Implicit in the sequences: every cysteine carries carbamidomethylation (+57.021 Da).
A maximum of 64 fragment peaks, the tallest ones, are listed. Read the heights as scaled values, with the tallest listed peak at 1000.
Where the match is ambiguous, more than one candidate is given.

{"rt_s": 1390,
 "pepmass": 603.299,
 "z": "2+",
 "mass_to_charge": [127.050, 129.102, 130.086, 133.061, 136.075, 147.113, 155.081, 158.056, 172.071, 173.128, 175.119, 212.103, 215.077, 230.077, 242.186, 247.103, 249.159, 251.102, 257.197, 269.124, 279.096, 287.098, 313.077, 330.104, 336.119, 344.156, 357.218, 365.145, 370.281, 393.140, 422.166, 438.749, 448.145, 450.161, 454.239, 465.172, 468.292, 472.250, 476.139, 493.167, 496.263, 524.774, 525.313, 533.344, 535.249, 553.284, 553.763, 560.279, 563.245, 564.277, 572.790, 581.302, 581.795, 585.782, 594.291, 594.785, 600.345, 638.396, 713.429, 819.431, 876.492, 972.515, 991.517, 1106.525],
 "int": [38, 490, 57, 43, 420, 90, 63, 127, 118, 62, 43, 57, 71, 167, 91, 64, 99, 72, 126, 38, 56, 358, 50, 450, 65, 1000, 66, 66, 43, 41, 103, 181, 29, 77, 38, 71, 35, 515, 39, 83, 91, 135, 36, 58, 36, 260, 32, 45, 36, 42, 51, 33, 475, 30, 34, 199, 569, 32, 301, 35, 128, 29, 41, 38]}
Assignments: {"133.06": "y2", "136.08": "immonium Y", "155.08": "int PG", "158.06": "b2", "172.07": "y3-H2O", "212.10": "int PGG", "215.08": "b3", "230.08": "int GGD", "242.19": "int LK", "247.10": "y4", "251.10": "int DY-CO", "257.20": "int KK", "269.12": "int PGGG", "279.10": "int DY", "330.10": "b4", "336.12": "int GDY", "344.16": "y5", "357.22": "y8 2+", "370.28": "int LKK", "393.14": "int GGDY", "438.75": "y9 2+", "465.17": "a5", "472.25": "y6", "493.17": "b5", "496.26": "y10 2+", "524.77": "y11 2+", "533.34": "int YLKK", "553.28": "y12 2+", "594.29": "precursor-H2O 2+", "594.79": "precursor-NH3 2+", "600.35": "y7", "713.43": "y8", "876.49": "y9", "991.52": "y10"}
Peptide call: (carb)-GGGDYLKKPGGGG (prob. 0.99)
PTMs: carbamylation on the N-terminus | Intensity explained: 69% | Bond coverage: 10 of 12 | Protein: 1-acyl-sn-glycerol-3-phosphate acyltransferase alpha (AGPAT1, Q99943) | Position in protein: 271-283

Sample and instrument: Sample species: Homo sapiens. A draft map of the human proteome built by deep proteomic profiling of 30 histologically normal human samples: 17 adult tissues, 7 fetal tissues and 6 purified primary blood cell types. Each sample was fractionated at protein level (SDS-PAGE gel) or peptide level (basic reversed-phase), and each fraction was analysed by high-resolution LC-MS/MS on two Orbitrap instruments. Precursor fragmentation: HCD.